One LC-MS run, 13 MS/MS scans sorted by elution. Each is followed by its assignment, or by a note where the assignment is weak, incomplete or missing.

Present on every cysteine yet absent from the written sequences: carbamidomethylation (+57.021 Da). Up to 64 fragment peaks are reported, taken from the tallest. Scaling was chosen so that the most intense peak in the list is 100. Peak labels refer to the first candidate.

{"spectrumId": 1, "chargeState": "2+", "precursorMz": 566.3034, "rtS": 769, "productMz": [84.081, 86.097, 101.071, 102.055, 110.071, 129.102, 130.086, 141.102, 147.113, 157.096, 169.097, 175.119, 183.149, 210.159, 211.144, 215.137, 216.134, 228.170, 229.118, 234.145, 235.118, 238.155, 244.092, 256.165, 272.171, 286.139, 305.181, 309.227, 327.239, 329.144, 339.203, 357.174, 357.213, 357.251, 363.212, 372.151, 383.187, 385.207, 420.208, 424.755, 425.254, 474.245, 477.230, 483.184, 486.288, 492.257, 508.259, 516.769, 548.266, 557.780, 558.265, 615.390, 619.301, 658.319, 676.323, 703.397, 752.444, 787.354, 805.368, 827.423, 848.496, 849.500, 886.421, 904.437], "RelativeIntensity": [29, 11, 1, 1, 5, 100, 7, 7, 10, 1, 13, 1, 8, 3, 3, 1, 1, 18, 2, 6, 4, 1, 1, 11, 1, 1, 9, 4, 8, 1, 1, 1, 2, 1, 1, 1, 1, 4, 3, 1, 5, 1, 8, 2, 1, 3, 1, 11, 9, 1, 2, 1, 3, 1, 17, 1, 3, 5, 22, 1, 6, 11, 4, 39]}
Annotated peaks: y1 147.11, y2 234.15, y3 305.18, y5 477.23, b8 827.42, y1-H2O 129.10, y1-NH3 130.09, y2-H2O 216.13, Imm-K-NH3 84.08, Imm-Q 101.07
Ranked matches:
1. KQTPTVDGASK, probability 0.45
Observed mass: 1130.592 Da

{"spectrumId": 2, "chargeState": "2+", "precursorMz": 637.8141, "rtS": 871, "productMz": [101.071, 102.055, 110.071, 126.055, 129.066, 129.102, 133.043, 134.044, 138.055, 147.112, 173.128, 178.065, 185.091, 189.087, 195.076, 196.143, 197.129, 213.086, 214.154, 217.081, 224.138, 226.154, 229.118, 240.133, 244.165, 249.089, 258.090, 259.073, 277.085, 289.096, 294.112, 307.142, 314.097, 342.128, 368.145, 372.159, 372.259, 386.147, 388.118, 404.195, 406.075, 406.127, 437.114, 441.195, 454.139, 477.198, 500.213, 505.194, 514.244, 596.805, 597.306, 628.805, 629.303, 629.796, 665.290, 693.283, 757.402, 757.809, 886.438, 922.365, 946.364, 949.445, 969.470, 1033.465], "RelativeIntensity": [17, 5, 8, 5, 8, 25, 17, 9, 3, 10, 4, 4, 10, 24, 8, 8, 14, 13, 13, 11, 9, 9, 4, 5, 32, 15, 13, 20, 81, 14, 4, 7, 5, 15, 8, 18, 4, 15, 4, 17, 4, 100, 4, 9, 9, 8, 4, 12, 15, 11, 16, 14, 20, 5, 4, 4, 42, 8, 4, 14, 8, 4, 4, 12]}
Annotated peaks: y1 147.11, y2 244.17, y3 372.26, y6 757.40, y7 886.44, y1-H2O 129.10, y2-H2O 226.15, b2-H2O 224.14, b3-NH3 372.16, b4-H2O 500.21, a1 101.07, a2 214.15, parent-H2O 2+ 628.81, parent-NH3 2+ 629.30, internal-PCQ 386.15, internal-PCQK 514.24, Imm-E 102.06, Imm-C(cam) 133.04
Ranked matches:
1. QLM(ox)EPCQKPK, probability 0.90
Chemical formula: C53H91N15O17S2
Calculated mass: 1273.6159 Da
Precursor error: -1.7 ppm
Cleavages seen: 5 of 9
Observed mass: 1273.614 Da

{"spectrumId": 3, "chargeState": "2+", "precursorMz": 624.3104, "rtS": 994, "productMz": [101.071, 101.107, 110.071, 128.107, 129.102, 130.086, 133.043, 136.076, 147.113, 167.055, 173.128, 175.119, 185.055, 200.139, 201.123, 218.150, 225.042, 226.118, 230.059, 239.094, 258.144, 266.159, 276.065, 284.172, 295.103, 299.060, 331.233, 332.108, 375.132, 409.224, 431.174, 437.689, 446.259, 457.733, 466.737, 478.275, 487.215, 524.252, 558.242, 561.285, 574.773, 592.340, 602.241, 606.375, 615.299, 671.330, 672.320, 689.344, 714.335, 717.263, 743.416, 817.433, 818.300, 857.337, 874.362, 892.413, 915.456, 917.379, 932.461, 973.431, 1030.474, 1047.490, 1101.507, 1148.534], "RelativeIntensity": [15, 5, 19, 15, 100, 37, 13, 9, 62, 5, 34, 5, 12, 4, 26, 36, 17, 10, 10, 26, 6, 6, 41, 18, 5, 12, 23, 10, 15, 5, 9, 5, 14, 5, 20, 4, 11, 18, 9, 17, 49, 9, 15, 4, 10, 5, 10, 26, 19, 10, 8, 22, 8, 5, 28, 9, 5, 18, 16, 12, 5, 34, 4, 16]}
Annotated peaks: no assignments
Ranked matches: unidentified
Observed mass: 1246.606 Da

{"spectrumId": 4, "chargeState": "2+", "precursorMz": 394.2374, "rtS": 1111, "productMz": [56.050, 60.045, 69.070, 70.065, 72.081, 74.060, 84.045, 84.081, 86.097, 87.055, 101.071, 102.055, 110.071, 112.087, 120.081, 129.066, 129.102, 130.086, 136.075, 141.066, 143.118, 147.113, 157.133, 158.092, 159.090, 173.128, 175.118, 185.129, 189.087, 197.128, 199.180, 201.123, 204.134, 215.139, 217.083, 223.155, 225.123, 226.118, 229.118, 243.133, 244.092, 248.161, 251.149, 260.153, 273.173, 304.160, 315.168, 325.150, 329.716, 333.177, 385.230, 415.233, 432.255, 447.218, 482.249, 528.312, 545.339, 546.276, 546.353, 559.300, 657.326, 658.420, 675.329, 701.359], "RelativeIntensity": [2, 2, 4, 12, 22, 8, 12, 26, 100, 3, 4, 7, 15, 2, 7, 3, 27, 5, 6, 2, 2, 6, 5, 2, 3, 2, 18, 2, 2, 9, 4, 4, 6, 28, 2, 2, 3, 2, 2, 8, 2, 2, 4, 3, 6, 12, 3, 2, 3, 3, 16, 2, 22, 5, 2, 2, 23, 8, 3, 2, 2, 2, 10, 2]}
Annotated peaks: y1 175.12, y4 432.26, y5 545.34, y5 2+ 273.17, y6 658.42, y6 2+ 329.72, b2 243.13, y1-NH3 158.09, y4-NH3 415.23, y5-NH3 528.31, b2-H2O 225.12, a1 102.06, a2 215.14, parent-H2O 2+ 385.23, internal-VT-CO 173.13, internal-VT 201.12, Imm-V 72.08, Imm-T 74.06, Imm-E-H2O 84.05, Imm-L/I 86.10, Imm-R-NH3 112.09
Ranked matches:
1. ELLGVTR, probability 0.35
Observed mass: 786.460 Da

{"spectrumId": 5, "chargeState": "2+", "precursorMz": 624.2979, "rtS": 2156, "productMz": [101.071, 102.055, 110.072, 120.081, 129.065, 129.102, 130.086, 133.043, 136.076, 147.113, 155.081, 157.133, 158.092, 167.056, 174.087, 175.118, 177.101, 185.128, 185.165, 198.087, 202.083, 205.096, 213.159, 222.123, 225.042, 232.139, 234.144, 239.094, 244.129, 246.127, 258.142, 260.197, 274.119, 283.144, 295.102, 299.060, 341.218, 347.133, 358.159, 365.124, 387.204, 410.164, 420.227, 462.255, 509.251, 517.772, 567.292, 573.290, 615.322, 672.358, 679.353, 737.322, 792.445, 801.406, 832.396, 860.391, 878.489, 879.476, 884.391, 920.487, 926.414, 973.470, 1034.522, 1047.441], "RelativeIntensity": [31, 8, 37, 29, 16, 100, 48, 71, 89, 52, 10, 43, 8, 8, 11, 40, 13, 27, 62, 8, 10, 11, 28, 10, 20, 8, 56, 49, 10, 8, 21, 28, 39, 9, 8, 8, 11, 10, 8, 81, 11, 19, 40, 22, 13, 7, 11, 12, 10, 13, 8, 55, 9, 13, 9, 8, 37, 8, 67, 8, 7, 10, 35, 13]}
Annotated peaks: no assignments
Ranked matches: none found
Observed mass: 1246.581 Da

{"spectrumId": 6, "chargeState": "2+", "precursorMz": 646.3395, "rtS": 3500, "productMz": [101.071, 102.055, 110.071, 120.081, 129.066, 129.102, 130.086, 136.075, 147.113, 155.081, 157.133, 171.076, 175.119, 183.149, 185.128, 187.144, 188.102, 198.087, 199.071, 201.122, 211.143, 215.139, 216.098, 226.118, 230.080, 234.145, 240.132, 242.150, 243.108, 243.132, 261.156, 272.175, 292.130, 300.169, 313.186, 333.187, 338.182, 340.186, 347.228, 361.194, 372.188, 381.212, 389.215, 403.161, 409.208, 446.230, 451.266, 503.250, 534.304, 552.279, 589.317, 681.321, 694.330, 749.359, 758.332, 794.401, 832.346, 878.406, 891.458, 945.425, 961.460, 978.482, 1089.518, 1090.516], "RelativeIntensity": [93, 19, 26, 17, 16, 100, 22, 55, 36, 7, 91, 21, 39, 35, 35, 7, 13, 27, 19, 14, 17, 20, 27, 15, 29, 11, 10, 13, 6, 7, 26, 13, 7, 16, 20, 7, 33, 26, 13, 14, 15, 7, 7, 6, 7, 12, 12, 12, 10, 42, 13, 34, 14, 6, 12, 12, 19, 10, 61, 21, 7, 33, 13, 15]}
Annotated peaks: no assignments
Ranked matches: unassigned
Observed mass: 1290.664 Da

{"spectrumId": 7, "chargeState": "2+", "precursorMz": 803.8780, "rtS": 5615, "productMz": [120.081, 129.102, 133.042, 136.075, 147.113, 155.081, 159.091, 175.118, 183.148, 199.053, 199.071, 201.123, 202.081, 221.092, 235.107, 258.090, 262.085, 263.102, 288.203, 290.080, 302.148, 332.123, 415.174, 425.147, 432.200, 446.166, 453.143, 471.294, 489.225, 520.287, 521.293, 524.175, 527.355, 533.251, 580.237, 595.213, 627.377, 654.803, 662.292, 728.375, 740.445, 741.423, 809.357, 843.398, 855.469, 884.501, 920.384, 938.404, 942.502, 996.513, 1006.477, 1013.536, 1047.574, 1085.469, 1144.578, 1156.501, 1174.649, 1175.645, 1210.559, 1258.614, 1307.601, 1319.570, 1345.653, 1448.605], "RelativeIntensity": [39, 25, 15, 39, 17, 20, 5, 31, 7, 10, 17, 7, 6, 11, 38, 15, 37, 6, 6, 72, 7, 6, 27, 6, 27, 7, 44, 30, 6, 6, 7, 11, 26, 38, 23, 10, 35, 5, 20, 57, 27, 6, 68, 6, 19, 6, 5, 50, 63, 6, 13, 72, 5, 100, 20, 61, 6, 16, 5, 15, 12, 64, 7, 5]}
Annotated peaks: y1 147.11, y5 527.36, y8 884.50, b2 221.09, y1-H2O 129.10, y9-NH3 996.51, b3-H2O 332.12, Imm-Y 136.08
Ranked matches:
1. YGEDEEEIDPLAVK, probability 0.85
Chemical formula: C70H107N15O28
Calculated mass: 1605.7410 Da
Precursor error: +0.3 ppm
Cleavages seen: 4 of 13
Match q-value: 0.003
Species: Mytilus edulis
Observed mass: 1605.741 Da
Probable second peptide in the scan: CEYAFEFETPCR (2+), giving y1 175.12, b2 290.08, y3 432.20, b3 453.14, y4 533.25, y5 662.29, y6 809.36, y7 938.40, y8 1085.47, y9 1156.50, y10 1319.57, y11 1448.61

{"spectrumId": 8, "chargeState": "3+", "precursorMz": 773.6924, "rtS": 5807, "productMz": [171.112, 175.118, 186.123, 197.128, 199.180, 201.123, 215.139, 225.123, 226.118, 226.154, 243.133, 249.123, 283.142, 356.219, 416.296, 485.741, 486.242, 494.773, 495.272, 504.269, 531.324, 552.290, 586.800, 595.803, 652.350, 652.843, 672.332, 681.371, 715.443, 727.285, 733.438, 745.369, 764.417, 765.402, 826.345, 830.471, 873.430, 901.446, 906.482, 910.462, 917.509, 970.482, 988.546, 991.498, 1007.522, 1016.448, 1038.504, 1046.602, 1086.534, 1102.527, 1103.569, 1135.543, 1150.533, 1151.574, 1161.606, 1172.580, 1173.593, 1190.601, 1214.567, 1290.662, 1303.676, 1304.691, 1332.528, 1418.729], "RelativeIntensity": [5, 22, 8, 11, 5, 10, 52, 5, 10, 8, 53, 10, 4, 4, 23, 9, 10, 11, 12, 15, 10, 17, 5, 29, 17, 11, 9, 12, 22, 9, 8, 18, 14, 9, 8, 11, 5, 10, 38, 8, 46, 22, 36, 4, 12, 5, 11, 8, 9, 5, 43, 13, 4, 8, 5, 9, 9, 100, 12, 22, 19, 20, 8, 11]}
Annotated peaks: y1 175.12, y5 745.37, y6 873.43, y7 970.48, y7 2+ 485.74, y9 1214.57, b17 2+ 1016.45, y4-NH3 2+ 283.14, y5-CH4SO 681.37, y7-CH4SO 906.48, b6-H2O 672.33, a2 249.12, y7 2+ isotope 486.24
Ranked matches:
1. EFGDKITEGQEDPQYM(ox)FLR, probability 0.90
Chemical formula: C102H151N25O35S
Calculated mass: 2318.0525 Da
Precursor error: +1.2 ppm
Cleavages seen: 6 of 18
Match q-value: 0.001
Species: Mytilus edulis
Observed mass: 2318.055 Da

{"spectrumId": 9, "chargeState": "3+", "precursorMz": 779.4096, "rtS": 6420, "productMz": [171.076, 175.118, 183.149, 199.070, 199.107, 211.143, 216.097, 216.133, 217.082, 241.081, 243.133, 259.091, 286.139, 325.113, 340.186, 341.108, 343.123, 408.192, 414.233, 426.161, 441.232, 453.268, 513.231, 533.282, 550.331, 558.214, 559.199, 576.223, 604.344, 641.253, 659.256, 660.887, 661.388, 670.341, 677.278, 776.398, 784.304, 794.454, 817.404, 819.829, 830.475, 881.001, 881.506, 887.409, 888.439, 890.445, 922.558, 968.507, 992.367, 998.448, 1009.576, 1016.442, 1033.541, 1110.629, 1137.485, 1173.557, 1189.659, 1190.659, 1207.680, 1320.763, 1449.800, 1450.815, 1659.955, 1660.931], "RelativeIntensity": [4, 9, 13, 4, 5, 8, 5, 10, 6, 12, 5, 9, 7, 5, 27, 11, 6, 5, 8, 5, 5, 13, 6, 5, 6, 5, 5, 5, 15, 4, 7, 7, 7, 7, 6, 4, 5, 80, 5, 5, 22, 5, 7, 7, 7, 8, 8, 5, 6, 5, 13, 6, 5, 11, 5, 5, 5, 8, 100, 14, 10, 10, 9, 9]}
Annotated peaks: no assignments
Ranked matches: no reliable match
Observed mass: 2335.207 Da

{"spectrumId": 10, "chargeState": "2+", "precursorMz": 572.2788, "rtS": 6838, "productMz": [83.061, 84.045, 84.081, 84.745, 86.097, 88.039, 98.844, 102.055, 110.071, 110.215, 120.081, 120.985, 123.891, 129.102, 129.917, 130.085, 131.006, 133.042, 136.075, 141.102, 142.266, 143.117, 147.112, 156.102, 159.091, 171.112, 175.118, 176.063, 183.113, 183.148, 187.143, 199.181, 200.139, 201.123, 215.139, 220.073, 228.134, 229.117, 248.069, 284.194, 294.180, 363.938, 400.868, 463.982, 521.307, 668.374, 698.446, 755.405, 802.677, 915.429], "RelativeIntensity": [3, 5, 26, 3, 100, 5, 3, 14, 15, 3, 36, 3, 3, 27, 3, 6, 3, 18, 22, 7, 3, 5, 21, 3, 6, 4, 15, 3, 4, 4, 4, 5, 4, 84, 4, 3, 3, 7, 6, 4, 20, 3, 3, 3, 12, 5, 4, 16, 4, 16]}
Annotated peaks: y1 147.11, y2 294.18, y5 521.31, y6 668.37, y7 755.41, y8 915.43, b2 229.12, y1-H2O 129.10, y1-NH3 130.09, a1 88.04, a2 201.12, internal-GI-CO 143.12, internal-GI 171.11, internal-CS-CO 220.07, internal-GGI 228.13, internal-CS 248.07, Imm-K-NH3 84.08, Imm-L/I 86.10, Imm-F 120.08, Imm-C(cam) 133.04
Ranked matches:
1. DICSFGGIFK, probability 0.95
Chemical formula: C52H78N12O15S
Calculated mass: 1142.5430 Da
Precursor error: +0.0 ppm
Cleavages seen: 6 of 9
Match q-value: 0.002
Species: Mytilus edulis
Observed mass: 1142.543 Da

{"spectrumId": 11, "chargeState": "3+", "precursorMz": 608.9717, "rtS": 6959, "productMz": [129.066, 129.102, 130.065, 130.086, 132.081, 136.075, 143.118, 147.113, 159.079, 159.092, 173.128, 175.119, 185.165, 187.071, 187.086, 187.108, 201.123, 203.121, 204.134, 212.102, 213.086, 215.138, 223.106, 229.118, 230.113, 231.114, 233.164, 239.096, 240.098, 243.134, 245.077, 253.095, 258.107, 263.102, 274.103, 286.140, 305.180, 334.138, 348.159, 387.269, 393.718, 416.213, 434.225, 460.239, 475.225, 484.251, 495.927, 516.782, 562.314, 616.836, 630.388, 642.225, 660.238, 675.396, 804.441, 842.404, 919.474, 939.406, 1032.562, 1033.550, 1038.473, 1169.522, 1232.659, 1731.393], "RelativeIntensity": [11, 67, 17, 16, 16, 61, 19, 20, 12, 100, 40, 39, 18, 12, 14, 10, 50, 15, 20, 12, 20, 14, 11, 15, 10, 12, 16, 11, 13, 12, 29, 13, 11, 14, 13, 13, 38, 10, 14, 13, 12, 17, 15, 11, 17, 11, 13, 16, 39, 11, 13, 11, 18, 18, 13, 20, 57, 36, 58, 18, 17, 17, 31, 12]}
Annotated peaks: no assignments
Ranked matches: no confident match
Observed mass: 1823.893 Da

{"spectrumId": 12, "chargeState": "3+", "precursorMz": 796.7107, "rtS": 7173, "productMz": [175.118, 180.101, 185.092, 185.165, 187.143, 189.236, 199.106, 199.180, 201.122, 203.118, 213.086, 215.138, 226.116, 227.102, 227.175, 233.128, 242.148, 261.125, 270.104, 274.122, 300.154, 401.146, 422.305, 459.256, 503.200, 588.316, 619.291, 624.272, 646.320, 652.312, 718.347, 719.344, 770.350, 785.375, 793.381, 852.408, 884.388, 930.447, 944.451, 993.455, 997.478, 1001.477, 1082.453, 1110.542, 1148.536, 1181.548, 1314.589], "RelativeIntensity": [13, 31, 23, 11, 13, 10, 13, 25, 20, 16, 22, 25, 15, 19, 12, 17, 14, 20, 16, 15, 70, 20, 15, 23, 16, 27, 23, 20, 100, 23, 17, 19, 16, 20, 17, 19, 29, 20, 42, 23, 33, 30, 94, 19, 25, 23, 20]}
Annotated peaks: no assignments
Ranked matches: no peptide assigned
Observed mass: 2387.110 Da

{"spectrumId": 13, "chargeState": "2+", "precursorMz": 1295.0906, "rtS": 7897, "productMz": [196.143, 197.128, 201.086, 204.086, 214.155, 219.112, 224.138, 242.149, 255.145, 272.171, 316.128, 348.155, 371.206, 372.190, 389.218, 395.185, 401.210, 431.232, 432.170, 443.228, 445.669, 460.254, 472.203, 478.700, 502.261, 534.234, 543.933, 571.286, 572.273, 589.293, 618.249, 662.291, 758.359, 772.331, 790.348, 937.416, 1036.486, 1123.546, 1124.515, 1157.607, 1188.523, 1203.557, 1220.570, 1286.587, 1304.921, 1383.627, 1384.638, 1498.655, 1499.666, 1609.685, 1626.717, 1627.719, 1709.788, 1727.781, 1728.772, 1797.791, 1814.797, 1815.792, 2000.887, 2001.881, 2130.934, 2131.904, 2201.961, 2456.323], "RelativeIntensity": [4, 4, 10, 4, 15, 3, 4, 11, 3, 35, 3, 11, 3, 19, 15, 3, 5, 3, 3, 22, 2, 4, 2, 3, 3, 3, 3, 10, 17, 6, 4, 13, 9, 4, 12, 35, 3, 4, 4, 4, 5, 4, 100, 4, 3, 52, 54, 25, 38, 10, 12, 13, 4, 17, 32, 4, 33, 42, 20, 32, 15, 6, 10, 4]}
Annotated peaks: no assignments
Ranked matches: unassigned
Observed mass: 2588.167 Da

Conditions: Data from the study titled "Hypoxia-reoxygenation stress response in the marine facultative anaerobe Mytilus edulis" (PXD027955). Taxon: Mytilus edulis. The study tests how isolated mitochondria of the blue mussel respond to acute hypoxia-reoxygenation stress (10 min anoxia then 15 min reoxygenation) compared with normoxic controls. Enriched mitochondrial phosphoproteins were analysed by label-free LC-MS/MS in five biological replicates per condition. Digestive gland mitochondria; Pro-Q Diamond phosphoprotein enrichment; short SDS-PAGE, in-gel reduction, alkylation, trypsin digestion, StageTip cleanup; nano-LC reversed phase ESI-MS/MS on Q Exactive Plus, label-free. Sample details: material: digestive gland mitochondria; extract: phosphoprotein enrichment; treatment: hypoxia-reoxygenation (10 min anoxia, 15 min reoxygenation). Proteins were subjected to digestion with trypsin.